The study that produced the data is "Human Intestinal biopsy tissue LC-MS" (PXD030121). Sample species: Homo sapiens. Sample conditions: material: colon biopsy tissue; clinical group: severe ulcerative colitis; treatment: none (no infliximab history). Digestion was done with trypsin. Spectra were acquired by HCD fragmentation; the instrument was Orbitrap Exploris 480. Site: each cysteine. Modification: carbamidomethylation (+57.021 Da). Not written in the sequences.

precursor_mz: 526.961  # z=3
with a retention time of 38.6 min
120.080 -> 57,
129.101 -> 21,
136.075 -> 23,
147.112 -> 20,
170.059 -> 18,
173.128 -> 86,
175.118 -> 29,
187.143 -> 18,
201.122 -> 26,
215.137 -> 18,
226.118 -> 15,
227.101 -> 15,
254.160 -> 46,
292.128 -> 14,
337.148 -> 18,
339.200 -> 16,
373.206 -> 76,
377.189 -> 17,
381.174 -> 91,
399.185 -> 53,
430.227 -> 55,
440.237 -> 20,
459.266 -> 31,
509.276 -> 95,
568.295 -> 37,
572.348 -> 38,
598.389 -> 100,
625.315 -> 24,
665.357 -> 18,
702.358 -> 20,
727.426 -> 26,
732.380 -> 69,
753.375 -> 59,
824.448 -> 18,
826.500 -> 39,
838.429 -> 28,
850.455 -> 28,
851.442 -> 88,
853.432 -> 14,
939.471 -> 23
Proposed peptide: RPWQGQVEPQLLK, 0.99
Modified residues: none
Matched intensity: 29%
From protein: Galactose-1-phosphate uridylyltransferase (GALT, P07902)
Protein positions: 51-63
Observed mass: 1577.861 Da
Order not shown by the fragments: R1-P2, P9-Q10
Assigned peaks: 147.112: y1 | 187.143: y3^2 | 598.389: y5 | 727.426: y6 | 826.500: y7 | 254.160: b2 | 440.237: b3 | 568.295: b4 | 625.315: b5 | 753.375: b6 | 377.189: b6^2 | 129.101: y1-H2O | 339.200: int(PQL)